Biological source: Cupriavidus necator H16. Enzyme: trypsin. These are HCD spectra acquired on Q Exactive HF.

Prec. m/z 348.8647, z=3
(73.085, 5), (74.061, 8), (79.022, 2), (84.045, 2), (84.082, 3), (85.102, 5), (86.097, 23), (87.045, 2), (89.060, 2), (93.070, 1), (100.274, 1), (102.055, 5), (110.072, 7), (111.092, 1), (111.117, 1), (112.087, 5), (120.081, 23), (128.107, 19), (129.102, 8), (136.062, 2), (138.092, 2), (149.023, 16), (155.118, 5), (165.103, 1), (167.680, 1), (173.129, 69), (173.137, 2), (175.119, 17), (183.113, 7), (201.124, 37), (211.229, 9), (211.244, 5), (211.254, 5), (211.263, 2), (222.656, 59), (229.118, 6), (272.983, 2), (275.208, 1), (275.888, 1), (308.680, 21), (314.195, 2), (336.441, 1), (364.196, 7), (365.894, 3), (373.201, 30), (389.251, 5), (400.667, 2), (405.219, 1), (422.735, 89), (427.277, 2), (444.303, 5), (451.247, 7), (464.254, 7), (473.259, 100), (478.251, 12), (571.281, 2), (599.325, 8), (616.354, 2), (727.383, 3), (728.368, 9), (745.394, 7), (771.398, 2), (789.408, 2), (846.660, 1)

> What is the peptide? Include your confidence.
VTVEGDLRR, probability 99%

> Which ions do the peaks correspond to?
  473.259 y8++
  422.735 y7++
  173.129 a2+
  222.656 y3++
  201.124 b2+
  373.201 y6++
  86.097 imm(L/I)
  308.680 y5++
  175.119 y1+
  728.368 y6-NH3+
  599.325 y5-NH3+
  74.061 imm(T)
  464.254 y8-H2O++
  364.196 y6-H2O++
  745.394 y6+
  183.113 b2-H2O+
  229.118 int(VE)
  444.303 y3+
  102.055 imm(E)
  112.087 imm(R-NH3)
  727.383 y6-H2O+
  616.354 y5+
  427.277 y3-NH3+
  84.045 imm(E-H2O)
  314.195 y2-NH3+

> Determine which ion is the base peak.
The identity of the m/z 473.259 peak is y8++: the last 8 residues (TVEGDLRR), charge 2+.

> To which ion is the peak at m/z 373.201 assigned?
m/z 373.201 is identified as y6++, representing the last 6 residues (EGDLRR), charge 2+.

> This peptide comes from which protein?
Small ribosomal subunit protein uS13 (rpsM, Q0K642), residues 63 to 71.

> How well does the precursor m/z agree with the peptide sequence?
Referenced to the computed m/z of 348.8647, the error is -0.1 ppm.